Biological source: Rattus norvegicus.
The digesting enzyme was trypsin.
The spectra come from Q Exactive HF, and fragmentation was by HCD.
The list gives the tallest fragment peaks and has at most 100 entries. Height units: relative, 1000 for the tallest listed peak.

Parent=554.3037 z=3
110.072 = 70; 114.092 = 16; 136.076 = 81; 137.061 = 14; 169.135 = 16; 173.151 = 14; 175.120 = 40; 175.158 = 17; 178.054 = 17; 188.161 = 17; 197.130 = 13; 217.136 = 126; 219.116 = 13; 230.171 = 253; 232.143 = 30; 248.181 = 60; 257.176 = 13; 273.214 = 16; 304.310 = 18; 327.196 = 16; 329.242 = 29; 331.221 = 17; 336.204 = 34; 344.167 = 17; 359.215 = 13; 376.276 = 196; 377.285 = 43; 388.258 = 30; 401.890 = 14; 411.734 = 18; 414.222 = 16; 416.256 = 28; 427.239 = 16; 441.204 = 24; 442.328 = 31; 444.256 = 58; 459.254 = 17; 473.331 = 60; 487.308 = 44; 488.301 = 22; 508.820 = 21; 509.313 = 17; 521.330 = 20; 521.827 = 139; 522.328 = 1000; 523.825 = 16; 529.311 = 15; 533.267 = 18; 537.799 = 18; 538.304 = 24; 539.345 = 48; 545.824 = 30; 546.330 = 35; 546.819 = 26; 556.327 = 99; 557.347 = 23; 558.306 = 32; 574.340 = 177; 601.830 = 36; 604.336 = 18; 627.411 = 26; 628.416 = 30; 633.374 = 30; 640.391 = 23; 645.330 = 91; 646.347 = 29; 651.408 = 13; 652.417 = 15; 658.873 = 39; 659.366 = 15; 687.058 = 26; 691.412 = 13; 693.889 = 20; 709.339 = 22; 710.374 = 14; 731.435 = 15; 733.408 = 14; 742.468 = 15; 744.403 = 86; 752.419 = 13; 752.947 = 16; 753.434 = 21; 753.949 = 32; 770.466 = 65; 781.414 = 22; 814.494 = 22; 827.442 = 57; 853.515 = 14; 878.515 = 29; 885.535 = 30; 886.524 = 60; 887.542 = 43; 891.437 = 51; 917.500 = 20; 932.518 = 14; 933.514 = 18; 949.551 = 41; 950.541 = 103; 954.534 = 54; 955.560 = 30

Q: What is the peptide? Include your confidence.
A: (tmt)-VASSPVM(ox)VSNPATR
Conf.: high

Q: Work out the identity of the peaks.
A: 175.120: y1, 230.171: cleaved tag, 329.242: b1, 444.256: y4, 487.308: b3, 556.327: b4-H2O, 558.306: y5, 574.340: b4, 645.330: y6, 742.468: a6, 744.403: y7, 770.466: b6, 827.442: y8-CH4SO, 891.437: y8, 917.500: b7

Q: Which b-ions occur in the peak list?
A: b1, b3, b4, b6 and b7.

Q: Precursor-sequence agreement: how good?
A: From the calculated m/z, 554.3012, an error of +4.6 ppm follows.

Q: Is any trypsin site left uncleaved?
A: No missed cleavages.